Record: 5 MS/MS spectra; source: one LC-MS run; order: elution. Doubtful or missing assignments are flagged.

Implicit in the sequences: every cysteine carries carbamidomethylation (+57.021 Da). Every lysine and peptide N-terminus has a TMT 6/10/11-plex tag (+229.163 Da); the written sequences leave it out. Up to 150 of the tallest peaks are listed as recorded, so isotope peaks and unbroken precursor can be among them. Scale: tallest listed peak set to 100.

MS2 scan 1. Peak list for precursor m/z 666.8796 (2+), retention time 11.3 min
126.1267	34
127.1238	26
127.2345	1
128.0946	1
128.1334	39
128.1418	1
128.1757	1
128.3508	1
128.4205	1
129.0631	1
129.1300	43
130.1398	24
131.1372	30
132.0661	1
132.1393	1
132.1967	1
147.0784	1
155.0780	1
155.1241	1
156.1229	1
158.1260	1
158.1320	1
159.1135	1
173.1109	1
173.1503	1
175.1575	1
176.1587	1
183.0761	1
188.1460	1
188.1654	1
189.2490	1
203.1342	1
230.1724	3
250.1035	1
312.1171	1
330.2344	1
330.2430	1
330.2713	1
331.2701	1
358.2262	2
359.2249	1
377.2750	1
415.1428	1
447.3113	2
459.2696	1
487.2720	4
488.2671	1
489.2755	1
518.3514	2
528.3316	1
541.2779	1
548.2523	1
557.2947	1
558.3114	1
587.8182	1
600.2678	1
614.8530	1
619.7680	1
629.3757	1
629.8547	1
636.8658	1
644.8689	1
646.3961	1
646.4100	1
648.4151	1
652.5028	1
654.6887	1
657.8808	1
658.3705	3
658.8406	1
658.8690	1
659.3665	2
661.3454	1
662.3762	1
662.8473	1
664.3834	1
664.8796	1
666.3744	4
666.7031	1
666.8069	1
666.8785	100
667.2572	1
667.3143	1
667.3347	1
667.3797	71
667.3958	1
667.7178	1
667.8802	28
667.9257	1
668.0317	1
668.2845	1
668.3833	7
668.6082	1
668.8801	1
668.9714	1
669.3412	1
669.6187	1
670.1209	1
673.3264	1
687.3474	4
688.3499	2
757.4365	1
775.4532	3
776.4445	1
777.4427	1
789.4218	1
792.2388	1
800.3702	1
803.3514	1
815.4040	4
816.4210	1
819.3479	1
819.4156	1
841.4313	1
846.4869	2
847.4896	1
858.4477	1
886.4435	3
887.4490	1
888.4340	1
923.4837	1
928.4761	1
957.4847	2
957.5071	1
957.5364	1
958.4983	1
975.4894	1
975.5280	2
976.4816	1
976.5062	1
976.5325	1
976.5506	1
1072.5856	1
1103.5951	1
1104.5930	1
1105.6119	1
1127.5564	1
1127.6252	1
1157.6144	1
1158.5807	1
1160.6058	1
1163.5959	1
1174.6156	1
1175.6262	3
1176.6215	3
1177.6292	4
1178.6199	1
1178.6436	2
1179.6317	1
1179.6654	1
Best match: QEAEQAAK
Certainty: 0.95
Close rivals: none found
Modified residues: only the fixed ones
Explained intensity: 66%
Protein: Glutaminase (HaLaN_27797, A0A6A0ABA5)
Observed mass: 1331.745 Da
Fragment matches:
mz,ion
126.1267,reporter
127.1238,reporter
128.1334,reporter
128.1418,reporter
129.1300,reporter
130.1398,reporter
131.1372,reporter
132.1393,reporter M+1
330.2344,a1
358.2262,b1
447.3113,y2
459.2696,a2
487.2720,b2
488.2671,y7^2
518.3514,y3
541.2779,b3-NH3
558.3114,b3
629.3757,y4-NH3
646.4100,y4
657.8808,p-H2O^2
658.3705,p-NH3^2
658.8690,p-NH3^2 M+1
666.8785,p^2
669.3412,b4-H2O
687.3474,b4
688.3499,b4 M+1
757.4365,y5-H2O
775.4532,y5
815.4040,b5
846.4869,y6
847.4896,y6 M+1
858.4477,a6
886.4435,b6
887.4490,b6 M+1
957.4847,b7
957.5071,y7-H2O
975.5280,y7
976.5325,y7 M+1

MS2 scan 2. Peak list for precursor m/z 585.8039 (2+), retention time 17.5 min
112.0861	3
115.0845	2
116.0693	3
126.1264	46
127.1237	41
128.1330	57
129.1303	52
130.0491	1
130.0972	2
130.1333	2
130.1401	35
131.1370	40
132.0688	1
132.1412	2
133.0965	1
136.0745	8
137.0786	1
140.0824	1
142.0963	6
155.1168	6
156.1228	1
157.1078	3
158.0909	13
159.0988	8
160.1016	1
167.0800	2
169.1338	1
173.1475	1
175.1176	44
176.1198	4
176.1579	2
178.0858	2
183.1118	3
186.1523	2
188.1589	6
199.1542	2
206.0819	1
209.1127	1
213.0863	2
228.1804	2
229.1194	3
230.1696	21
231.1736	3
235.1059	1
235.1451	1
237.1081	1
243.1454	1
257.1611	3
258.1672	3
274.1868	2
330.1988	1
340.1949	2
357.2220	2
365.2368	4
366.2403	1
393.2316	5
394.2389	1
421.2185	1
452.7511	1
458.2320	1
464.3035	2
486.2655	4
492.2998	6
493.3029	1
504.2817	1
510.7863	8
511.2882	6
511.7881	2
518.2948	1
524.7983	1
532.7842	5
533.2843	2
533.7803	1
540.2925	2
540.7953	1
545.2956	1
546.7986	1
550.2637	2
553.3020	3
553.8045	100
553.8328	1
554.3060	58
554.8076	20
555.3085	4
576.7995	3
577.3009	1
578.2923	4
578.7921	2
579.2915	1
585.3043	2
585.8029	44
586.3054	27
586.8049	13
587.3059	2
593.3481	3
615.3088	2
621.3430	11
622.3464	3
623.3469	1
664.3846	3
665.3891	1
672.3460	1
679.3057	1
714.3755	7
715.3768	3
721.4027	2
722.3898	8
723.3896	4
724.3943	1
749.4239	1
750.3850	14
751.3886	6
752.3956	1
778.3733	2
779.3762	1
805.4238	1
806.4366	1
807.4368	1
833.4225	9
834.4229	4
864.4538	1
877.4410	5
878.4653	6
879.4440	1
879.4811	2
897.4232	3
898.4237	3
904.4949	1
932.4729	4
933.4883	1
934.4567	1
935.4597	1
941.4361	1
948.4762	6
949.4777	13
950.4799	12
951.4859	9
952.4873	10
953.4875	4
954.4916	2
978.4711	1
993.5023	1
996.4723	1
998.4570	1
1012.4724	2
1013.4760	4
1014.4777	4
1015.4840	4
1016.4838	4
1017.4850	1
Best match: YVEEM(ox)VR
Certainty: 0.80
Close rivals: none found
Observed mass: 1169.593 Da
Fragment matches:
mz,ion
112.0861,imm. R-NH3
126.1264,reporter
127.1237,reporter
128.1330,reporter
129.1303,reporter
130.1333,reporter
130.1401,reporter
131.1370,reporter
132.1412,reporter M+1
136.0745,imm. Y
137.0786,imm. Y M+1
157.1078,y1-H2O
158.0909,y1-NH3
175.1176,y1
176.1198,y1 M+1
230.1696,tag ion
231.1736,tag ion M+1
257.1611,y2-NH3
274.1868,y2
357.2220,y3-CH4SO
365.2368,a1
366.2403,a1 M+1
393.2316,b1
394.2389,b1 M+1
421.2185,y3
464.3035,a2
486.2655,y4-CH4SO
492.2998,b2
493.3029,b2 M+1
550.2637,y4
553.8045,p-CH4SO^2
554.3060,p-CH4SO^2 M+1
554.8076,p-CH4SO^2 M+2
555.3085,p-CH4SO^2 M+3
576.7995,p-H2O^2
577.3009,p-H2O^2 M+1
585.8029,p^2
586.3054,p^2 M+1
586.8049,p^2 M+2
587.3059,p^2 M+3
593.3481,a3
615.3088,y5-CH4SO
621.3430,b3
622.3464,b3 M+1
623.3469,b3 M+2
679.3057,y5
714.3755,y6-CH4SO
715.3768,y6-CH4SO M+1
722.3898,a4
723.3896,a4 M+1
724.3943,a4 M+2
750.3850,b4
751.3886,b4 M+1
752.3956,b4 M+2
778.3733,y6
779.3762,y6 M+1
833.4225,b5-CH4SO
834.4229,b5-CH4SO M+1
897.4232,b5
898.4237,b5 M+1
978.4711,b6-H2O

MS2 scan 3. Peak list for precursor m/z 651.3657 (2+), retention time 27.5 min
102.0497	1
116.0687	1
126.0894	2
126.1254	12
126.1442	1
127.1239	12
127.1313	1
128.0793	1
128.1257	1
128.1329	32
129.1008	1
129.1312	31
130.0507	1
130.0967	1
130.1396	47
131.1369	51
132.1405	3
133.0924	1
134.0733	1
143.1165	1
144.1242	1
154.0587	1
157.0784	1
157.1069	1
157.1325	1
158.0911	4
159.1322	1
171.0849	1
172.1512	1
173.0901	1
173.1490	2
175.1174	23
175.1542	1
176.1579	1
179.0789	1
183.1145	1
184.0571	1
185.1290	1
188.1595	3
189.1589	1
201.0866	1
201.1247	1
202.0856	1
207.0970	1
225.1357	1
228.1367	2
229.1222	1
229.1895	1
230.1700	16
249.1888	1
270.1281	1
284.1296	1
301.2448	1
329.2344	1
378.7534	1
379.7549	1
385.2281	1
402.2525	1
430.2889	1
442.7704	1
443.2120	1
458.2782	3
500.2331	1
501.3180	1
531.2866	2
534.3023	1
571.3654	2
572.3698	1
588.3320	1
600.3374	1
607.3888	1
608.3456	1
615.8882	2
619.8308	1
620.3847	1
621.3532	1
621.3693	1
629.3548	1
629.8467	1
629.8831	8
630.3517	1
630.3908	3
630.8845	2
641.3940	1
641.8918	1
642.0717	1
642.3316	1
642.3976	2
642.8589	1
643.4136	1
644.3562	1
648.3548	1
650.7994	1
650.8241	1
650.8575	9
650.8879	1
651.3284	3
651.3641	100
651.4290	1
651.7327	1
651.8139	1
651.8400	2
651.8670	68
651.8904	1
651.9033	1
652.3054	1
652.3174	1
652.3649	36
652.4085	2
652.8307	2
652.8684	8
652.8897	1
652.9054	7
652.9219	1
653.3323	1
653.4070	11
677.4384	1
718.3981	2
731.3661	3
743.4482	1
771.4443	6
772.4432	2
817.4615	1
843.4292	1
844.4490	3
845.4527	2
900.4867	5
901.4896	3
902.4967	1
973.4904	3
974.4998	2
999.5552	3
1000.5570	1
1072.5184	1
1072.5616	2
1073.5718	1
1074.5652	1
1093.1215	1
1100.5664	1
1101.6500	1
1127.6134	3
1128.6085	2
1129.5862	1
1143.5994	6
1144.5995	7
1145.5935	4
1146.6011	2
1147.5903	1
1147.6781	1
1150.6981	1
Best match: VELAEEVQR
Certainty: 0.95
Close rivals: none found
Modified residues: only the fixed ones
Explained intensity: 60%
Protein: GrpE protein homolog (HaLaN_10112, A0A699Z4Y6)
Observed mass: 1300.717 Da
Fragment matches:
mz,ion
126.1254,reporter
127.1239,reporter
127.1313,reporter
128.1257,reporter
128.1329,reporter
129.1312,reporter
130.1396,reporter
131.1369,reporter
132.1405,reporter M+1
157.1069,y1-H2O
158.0911,y1-NH3
175.1174,y1
230.1700,tag ion
301.2448,a1
329.2344,b1
430.2889,a2
443.2120,internal ELAE
458.2782,b2
531.2866,y4
571.3654,b3
572.3698,b3 M+1
642.3976,b4
642.8589,p-NH3^2
651.3641,p^2
731.3661,y6
743.4482,a5
771.4443,b5
772.4432,b5 M+1
844.4490,y7
845.4527,y7 M+1
900.4867,b6
901.4896,b6 M+1
902.4967,b6 M+2
973.4904,y8
974.4998,y8 M+1
999.5552,b7
1000.5570,b7 M+1
1127.6134,b8
1128.6085,b8 M+1

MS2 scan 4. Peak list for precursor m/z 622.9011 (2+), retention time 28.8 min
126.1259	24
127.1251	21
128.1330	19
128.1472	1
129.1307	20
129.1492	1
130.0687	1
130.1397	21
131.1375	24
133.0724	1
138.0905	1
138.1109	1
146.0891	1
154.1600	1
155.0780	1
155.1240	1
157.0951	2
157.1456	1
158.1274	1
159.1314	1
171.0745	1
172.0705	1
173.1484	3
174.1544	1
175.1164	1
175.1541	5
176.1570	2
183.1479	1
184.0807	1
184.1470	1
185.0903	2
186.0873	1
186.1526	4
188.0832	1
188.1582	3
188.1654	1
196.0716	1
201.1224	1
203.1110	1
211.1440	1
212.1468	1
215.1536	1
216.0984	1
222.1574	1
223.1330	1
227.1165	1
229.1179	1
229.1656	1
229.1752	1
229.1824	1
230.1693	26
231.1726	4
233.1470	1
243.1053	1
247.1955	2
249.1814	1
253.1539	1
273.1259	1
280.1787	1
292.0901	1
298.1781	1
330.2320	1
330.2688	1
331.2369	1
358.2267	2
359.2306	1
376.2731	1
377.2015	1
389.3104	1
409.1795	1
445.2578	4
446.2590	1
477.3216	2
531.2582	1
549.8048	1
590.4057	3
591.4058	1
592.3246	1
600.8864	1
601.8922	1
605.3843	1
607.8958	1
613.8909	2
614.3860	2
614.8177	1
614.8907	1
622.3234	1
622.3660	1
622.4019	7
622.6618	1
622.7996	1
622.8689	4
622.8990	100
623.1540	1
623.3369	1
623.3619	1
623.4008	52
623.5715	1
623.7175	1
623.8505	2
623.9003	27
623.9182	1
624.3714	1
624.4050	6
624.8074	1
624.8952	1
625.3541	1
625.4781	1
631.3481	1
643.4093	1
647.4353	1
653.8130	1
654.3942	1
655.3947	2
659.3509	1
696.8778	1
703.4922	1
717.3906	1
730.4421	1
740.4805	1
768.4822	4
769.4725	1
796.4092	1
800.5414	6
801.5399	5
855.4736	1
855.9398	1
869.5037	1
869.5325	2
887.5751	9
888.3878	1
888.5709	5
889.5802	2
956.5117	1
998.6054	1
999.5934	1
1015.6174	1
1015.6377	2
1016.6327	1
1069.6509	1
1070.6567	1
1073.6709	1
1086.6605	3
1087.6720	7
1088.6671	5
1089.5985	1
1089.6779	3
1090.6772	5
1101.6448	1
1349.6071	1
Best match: QSPLLTK
Certainty: 0.85
Close rivals: none found
Modified residues: only the fixed ones
Explained intensity: 60%
Protein: 40S ribosomal protein S17 (HaLaN_20785, A0A699ZME7)
Observed mass: 1243.788 Da
Fragment matches:
mz,ion
126.1259,reporter
127.1251,reporter
128.1330,reporter
129.1307,reporter
130.1397,reporter
131.1375,reporter
230.1693,tag ion
231.1726,tag ion M+1
330.2320,a1
331.2369,a1 M+1
358.2267,b1
376.2731,y1
445.2578,b2
446.2590,b2 M+1
477.3216,y2
590.4057,y3
591.4058,y3 M+1
613.8909,p-H2O^2
614.3860,p-NH3^2
614.8907,p-NH3^2 M+1
622.8990,p^2
655.3947,b4
703.4922,y4
740.4805,a5
768.4822,b5
800.5414,y5
801.5399,y5 M+1
869.5325,b6
887.5751,y6
888.5709,y6 M+1
889.5802,y6 M+2

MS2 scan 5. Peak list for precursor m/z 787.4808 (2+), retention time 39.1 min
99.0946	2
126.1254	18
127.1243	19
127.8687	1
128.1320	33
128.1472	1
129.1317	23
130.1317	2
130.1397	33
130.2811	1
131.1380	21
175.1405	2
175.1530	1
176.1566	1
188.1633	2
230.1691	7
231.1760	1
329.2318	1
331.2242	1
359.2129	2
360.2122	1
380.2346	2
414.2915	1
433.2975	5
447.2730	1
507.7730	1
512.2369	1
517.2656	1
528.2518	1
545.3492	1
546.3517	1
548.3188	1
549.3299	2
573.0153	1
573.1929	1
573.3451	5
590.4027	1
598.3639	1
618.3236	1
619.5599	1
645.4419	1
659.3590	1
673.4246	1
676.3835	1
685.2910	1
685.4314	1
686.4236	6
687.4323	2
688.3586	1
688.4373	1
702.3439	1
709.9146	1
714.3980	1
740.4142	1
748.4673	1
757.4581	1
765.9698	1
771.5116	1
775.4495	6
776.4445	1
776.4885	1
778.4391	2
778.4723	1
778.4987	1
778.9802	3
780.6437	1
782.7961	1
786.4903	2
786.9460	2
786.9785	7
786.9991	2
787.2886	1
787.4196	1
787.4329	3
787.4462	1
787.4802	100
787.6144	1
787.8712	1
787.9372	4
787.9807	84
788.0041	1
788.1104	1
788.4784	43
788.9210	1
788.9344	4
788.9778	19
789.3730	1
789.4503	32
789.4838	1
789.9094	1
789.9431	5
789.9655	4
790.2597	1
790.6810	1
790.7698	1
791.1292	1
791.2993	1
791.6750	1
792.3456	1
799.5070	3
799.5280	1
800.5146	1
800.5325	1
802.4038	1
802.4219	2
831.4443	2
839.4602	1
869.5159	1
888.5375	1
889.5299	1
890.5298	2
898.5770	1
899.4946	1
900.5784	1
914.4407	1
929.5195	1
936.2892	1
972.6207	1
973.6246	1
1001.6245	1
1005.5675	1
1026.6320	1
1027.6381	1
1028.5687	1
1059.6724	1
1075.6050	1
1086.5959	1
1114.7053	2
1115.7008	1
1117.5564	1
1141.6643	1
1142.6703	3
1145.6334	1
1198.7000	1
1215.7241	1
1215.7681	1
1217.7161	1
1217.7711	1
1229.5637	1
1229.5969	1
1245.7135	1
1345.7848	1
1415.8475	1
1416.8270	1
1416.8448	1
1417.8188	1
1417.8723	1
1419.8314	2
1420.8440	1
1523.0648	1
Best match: ETLLIVQDGK
Certainty: 0.99
Close rivals: none found
Modified residues: only the fixed ones
Explained intensity: 50%
Observed mass: 1572.947 Da
Fragment matches:
mz,ion
126.1254,reporter
127.1243,reporter
128.1320,reporter
129.1317,reporter
130.1317,reporter
130.1397,reporter
131.1380,reporter
230.1691,tag ion
331.2242,a1
359.2129,b1
433.2975,y2
545.3492,a3
548.3188,y3
573.3451,b3
659.3590,y4-NH3
676.3835,y4
686.4236,b4
687.4323,b4 M+1
688.4373,b4 M+2
775.4495,y5
778.4723,p-H2O^2
778.9802,p-NH3^2
787.4802,p^2
799.5070,b5
800.5146,b5 M+1
888.5375,y6
898.5770,b6
1001.6245,y7
1026.6320,b7
1027.6381,b7 M+1
1114.7053,y8
1115.7008,y8 M+1
1141.6643,b8
1198.7000,b9
1215.7681,y9

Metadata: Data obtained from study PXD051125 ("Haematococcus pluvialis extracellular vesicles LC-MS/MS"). The study profiles the proteins of extracellular vesicles isolated from the culture medium of the microalga Haematococcus pluvialis at three growth stages (green vegetative motile, green nonmotile, red nonmotile cyst), grown under high light and sodium acetate stress. Two biological replicates per stage were TMT-labelled, pooled, and fractionated by HPLC before LC-MS/MS. The sample: organism: Haematococcus pluvialis; material: extracellular vesicles from culture medium; treatment: high light (350 µmol/m2/s) and sodium acetate (45 mM) stress; extract: exosome protein extraction kit, tryptic peptides; method: TMT labelling, HPLC fractionation, LC-MS/MS. Enzymatic digestion was performed using trypsin.